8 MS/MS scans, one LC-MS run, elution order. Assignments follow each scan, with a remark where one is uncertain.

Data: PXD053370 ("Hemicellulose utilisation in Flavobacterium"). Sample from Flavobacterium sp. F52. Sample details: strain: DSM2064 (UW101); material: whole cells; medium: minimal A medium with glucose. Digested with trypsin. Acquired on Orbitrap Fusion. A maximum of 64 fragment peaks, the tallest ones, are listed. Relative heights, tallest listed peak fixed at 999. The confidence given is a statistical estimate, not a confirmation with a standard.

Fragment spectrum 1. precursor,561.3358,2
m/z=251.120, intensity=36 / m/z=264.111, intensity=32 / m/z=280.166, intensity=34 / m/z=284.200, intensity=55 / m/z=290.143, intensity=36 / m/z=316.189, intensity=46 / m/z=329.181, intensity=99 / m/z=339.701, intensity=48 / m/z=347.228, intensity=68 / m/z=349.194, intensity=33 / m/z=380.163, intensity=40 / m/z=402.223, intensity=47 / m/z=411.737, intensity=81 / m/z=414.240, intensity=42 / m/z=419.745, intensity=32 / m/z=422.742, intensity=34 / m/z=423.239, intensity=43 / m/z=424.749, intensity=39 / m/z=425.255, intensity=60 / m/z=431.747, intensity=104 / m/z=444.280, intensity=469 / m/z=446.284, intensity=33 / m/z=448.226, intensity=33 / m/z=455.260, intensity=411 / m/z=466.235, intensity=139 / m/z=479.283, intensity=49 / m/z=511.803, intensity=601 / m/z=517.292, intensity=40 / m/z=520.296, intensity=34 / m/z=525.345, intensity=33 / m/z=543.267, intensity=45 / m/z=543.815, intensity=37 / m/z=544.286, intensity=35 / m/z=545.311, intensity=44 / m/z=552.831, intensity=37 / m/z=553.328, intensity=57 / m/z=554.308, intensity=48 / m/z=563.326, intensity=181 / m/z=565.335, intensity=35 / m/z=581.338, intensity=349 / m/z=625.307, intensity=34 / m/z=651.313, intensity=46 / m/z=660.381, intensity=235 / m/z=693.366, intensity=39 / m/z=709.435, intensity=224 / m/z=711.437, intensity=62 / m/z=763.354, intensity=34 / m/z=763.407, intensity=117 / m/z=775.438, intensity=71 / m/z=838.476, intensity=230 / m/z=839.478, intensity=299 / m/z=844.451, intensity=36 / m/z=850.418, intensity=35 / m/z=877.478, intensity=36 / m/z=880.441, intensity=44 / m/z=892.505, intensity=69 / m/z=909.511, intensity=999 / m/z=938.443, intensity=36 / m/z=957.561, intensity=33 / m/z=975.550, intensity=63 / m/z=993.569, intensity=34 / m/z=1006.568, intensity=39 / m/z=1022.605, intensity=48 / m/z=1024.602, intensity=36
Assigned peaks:
- 347.228: y3+
- 444.280: y4+
- 581.338: y5+
- 709.435: y6+
- 838.476: y7+
- 419.745: y7++
- 909.511: y8+
- 455.260: y8++
- 1022.605: y9+
- 511.803: y9++
- 284.200: b3+
- 339.701: b6++
- 775.438: b7+
- 431.747: b8++
- 975.550: b9+
- 563.326: y5-H2O+
- 660.381: b6-H2O+
- 422.742: b8-H2O++
- 957.561: b9-H2O+
- 479.283: b9-H2O++
- 552.831: parent-NH3++
- 329.181: internal AEK
Best hit: VLAEKHPSIK
Reliability: 99%

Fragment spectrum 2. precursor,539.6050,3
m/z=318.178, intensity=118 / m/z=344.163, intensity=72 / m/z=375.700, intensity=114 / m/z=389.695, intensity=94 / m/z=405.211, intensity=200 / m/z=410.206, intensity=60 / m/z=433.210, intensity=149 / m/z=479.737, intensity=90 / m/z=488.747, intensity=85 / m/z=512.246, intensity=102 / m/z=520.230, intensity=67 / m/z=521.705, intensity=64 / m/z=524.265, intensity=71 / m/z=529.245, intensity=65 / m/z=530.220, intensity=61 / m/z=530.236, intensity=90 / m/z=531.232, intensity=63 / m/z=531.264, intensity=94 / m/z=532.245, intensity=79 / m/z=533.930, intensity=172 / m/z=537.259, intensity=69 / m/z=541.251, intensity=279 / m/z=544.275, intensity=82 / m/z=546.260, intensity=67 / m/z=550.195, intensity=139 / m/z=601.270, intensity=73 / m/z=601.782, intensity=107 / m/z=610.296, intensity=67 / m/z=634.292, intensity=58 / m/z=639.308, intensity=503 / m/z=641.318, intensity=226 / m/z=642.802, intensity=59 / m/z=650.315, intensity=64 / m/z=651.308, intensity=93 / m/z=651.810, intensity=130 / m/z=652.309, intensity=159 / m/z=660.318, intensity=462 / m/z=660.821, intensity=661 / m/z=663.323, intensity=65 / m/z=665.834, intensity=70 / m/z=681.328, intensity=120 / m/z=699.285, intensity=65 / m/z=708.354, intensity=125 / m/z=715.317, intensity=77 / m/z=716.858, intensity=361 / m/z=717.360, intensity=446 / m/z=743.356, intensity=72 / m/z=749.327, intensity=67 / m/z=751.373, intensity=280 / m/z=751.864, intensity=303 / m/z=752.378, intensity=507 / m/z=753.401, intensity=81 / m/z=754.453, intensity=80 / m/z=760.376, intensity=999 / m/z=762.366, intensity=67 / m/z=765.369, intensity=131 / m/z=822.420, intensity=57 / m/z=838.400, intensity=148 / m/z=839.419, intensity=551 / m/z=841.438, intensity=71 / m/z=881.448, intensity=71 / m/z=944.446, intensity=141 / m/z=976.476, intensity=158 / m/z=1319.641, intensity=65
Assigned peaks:
- 318.178: y4+
- 405.211: y5+
- 639.308: y7+
- 839.419: y9+
- 976.476: y10+
- 488.747: y10++
- 1319.641: y13+
- 660.318: y13++
- 716.858: y14++
- 760.376: y15++
- 641.318: b6+
- 389.695: b7++
- 433.210: b8++
- 650.315: b12++
- 479.737: y10-H2O++
- 537.259: y11-NH3++
- 651.308: y13-H2O++
- 651.810: y13-NH3++
- 708.354: y14-NH3++
- 751.373: y15-H2O++
- 751.864: y15-NH3++
- 524.265: b10-H2O++
- 533.930: parent-NH3+++
- 652.309: y13-NH3++ iso1
- 660.821: y13++ iso1
- 717.360: y14++ iso1
Best hit: PSITQNHSLSFSGGGK
Reliability: 90%

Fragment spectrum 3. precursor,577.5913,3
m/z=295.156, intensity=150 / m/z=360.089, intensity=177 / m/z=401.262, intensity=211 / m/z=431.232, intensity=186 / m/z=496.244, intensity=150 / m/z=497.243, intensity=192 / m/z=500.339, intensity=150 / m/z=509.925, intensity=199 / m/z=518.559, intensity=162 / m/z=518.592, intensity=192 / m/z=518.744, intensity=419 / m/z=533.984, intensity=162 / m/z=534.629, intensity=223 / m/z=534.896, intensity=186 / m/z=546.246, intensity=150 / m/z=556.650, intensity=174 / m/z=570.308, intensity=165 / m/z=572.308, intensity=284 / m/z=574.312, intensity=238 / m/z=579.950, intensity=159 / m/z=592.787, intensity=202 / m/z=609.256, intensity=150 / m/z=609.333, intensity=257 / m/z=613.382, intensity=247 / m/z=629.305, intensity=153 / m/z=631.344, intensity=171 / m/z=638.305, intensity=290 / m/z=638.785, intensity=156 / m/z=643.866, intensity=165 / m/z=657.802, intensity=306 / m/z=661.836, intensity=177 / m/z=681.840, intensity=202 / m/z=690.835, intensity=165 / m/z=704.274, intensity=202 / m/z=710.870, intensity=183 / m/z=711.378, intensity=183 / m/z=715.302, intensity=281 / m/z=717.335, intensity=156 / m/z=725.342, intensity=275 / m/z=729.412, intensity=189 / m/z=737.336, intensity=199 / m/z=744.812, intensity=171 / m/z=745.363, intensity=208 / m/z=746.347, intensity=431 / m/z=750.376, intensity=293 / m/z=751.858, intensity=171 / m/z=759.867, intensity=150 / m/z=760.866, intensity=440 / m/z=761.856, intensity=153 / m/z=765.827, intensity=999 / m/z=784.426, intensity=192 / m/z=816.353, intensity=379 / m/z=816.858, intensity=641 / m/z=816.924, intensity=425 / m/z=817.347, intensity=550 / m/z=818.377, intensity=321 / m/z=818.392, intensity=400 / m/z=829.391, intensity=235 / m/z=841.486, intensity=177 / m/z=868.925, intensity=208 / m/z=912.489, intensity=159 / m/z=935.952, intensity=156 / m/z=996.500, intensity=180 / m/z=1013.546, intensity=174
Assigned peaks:
- 496.244: y4+
- 518.744: y9++
- 657.802: y11++
- 715.302: y12++
- 765.827: y13++
- 816.353: y14++
- 609.256: b11-H2O++
- 816.858: y14++ iso1
Best hit: VTTDYDHAANFGEYK
Reliability: 90%

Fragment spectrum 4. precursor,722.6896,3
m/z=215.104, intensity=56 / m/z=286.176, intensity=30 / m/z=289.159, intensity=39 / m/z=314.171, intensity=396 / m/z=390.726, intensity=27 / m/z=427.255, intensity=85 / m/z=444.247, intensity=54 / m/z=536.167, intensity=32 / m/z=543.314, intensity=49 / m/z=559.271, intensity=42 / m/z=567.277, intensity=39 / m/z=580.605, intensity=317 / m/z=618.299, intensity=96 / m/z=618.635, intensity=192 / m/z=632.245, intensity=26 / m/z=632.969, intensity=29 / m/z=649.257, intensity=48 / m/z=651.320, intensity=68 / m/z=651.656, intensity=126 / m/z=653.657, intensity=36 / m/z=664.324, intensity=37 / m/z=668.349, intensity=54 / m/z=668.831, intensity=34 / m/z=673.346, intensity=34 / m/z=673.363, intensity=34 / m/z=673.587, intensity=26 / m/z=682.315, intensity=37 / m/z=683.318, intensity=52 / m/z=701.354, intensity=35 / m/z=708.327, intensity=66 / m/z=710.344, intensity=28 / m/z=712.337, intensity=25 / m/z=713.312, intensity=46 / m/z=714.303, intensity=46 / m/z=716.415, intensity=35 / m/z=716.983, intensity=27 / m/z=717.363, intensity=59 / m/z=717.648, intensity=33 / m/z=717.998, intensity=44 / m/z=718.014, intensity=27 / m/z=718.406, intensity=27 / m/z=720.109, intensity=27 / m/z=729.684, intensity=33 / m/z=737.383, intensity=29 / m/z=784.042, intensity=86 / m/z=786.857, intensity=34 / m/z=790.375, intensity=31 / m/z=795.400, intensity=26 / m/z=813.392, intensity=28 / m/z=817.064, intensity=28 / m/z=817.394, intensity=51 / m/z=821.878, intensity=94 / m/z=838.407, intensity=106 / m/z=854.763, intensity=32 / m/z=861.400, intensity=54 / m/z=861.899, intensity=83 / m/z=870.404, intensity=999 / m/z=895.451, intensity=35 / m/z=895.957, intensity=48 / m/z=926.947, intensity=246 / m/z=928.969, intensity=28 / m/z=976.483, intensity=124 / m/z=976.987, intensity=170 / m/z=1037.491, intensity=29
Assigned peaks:
- 289.159: y2+
- 567.277: y4+
- 714.303: y5+
- 664.324: y10++
- 821.878: y13++
- 870.404: y14++
- 926.947: y15++
- 618.299: y15+++
- 976.483: y16++
- 651.320: y16+++
- 215.104: b2+
- 314.171: b3+
- 427.255: b4+
- 838.407: y14-CH4SO++
- 861.400: y14-H2O++
- 861.899: y14-NH3++
- 668.349: b12-H2O++
- 668.831: b12-NH3++
- 286.176: a3+
- 701.354: parent-CH4SO+++
- 618.635: y15+++ iso1
- 651.656: y16+++ iso1
- 976.987: y16++ iso1
Best hit: DVVLPAEDKKEEVM[Oxidation]FMNR
Reliability: 75%
Also possible: DVVLPAEDKKEEVMFM[Oxidation]NR (10%)
The doubt is over which residue is modified.

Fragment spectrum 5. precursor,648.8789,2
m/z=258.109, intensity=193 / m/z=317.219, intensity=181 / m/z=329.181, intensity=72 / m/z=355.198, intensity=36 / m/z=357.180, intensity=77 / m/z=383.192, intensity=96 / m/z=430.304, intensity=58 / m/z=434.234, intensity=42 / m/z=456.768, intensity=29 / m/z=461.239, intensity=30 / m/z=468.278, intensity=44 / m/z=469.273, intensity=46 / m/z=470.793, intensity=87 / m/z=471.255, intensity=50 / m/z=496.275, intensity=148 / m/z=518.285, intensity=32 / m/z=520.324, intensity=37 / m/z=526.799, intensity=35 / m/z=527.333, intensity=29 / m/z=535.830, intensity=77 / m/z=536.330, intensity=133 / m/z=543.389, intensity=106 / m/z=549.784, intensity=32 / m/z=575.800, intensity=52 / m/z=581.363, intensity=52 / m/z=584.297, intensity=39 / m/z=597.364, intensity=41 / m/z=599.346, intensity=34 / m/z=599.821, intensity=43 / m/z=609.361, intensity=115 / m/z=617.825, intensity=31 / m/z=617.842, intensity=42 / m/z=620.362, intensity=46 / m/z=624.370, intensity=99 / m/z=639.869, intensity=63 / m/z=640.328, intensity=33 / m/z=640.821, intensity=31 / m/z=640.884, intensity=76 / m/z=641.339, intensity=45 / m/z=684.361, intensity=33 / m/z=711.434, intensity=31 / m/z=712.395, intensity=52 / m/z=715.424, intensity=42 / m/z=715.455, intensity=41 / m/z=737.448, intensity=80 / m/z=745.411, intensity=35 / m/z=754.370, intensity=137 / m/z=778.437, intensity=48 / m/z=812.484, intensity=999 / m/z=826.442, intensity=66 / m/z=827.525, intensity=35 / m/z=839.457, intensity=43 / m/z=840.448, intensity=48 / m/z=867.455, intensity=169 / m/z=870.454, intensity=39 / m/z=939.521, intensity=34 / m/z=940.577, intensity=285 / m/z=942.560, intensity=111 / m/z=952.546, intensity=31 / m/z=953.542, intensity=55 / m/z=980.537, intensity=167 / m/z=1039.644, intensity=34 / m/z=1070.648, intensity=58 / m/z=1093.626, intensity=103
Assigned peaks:
- 317.219: y3+
- 430.304: y4+
- 543.389: y5+
- 754.370: b6+
- 867.455: b7+
- 434.234: b7++
- 980.537: b8+
- 1093.626: b9+
- 952.546: a8+
- 639.869: parent-H2O++
Best hit: DFYKISLIIGK
Reliability: 90%

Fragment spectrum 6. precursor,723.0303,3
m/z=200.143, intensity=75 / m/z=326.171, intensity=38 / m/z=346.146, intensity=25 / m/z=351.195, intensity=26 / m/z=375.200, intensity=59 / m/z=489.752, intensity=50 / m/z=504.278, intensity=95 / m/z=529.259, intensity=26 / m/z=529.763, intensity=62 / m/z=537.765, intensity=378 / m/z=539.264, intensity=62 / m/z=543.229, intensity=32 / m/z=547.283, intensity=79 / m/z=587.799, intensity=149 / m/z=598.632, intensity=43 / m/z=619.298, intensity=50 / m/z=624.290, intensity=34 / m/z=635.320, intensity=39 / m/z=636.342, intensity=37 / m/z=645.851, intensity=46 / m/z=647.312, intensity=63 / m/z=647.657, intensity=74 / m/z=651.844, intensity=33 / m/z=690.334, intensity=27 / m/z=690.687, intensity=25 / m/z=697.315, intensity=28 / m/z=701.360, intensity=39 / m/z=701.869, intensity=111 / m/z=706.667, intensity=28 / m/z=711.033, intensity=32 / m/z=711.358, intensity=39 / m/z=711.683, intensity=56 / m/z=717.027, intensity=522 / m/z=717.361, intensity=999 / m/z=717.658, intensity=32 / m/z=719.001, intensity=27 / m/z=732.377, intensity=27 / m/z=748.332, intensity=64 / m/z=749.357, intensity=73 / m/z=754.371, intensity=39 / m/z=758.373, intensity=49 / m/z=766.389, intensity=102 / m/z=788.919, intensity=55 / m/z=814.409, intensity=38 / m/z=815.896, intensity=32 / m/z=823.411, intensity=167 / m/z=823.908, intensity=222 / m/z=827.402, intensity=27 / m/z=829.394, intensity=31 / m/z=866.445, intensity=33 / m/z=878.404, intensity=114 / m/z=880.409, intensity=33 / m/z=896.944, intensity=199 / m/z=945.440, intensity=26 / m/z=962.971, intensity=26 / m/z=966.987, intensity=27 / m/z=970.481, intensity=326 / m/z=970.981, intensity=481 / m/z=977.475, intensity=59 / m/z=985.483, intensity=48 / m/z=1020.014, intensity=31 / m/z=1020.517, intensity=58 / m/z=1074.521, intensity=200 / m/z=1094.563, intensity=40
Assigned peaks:
- 504.278: y4+
- 635.320: y5+
- 749.357: y6+
- 878.404: y7+
- 977.475: y8+
- 1074.521: y9+
- 537.765: y9++
- 701.869: y12++
- 766.389: y13++
- 823.411: y14++
- 896.944: y15++
- 970.481: y16++
- 1020.014: y17++
- 375.200: b3+
- 547.283: b9++
- 814.409: y14-H2O++
- 748.332: b6-NH3+
- 636.342: b11-H2O++
- 701.360: b12-NH3++
- 758.373: b13-NH3++
- 717.027: parent-H2O+++
- 717.361: parent-NH3+++
- 326.171: internal PVE
- 823.908: y14++ iso1
- 970.981: y16++ iso1
- 1020.517: y17++ iso1
Best hit: QVFFNETKVPVENMLSER
Reliability: 99%

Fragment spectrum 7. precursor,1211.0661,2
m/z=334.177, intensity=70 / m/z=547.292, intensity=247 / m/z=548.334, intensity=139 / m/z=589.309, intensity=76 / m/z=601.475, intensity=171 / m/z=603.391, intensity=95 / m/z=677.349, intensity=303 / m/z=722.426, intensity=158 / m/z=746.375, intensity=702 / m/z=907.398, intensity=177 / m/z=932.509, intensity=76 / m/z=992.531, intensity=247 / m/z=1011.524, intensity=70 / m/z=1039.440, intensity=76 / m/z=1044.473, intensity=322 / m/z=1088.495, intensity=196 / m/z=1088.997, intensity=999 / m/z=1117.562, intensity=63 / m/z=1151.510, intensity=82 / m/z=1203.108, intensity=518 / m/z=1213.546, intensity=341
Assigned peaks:
- 547.292: y5+
- 746.375: y7+
- 992.531: y9+
- 1044.473: y18++
- 334.177: b3+
- 907.398: b8+
- 1151.510: b10+
Best hit: FVSPSTQC[Carbamidomethyl]MIDYVFAQSEVGR
Reliability: 90%

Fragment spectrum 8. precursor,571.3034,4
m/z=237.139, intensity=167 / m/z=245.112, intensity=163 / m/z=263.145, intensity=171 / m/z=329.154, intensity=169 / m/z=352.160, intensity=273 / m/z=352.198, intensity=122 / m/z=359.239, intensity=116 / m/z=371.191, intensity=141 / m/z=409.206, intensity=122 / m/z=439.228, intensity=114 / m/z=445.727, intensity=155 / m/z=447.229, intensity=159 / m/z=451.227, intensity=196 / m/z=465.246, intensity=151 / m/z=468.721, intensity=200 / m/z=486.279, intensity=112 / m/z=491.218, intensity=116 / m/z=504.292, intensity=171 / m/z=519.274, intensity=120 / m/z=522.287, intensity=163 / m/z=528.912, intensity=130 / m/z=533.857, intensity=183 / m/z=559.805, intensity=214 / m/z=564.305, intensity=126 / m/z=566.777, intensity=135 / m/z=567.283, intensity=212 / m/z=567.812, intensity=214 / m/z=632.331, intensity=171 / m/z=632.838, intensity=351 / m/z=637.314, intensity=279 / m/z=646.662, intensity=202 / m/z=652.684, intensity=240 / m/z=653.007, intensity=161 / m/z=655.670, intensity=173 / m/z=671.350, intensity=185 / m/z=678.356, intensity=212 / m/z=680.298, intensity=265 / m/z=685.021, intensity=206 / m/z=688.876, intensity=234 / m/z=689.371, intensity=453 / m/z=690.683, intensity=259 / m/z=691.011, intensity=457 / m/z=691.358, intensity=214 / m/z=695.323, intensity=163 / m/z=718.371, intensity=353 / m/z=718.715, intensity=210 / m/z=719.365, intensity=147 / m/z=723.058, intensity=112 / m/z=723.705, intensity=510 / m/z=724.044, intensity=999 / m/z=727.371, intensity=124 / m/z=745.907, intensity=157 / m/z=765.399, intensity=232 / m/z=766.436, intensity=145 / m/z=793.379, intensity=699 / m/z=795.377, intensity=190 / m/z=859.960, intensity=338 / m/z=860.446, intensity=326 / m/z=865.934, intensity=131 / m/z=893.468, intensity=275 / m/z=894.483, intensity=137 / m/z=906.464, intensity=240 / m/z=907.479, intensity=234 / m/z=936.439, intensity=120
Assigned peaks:
- 409.206: y3+
- 522.287: y4+
- 637.314: y5+
- 765.399: y6+
- 893.468: y7+
- 567.812: y9++
- 632.331: y10++
- 688.876: y11++
- 859.960: y14++
- 690.683: y17+++
- 723.705: y18+++
- 465.246: b4+
- 564.305: b5+
- 678.356: b6+
- 793.379: b7+
- 906.464: b8+
- 245.112: y2-NH3+
- 504.292: y4-H2O+
- 447.229: b4-H2O+
- 352.160: internal VDH
- 371.191: internal LEQ
- 451.227: internal VDHV
- 724.044: y18+++ iso1
Best hit: IVDHVNDLLEQIQKDLFDK
Reliability: 99%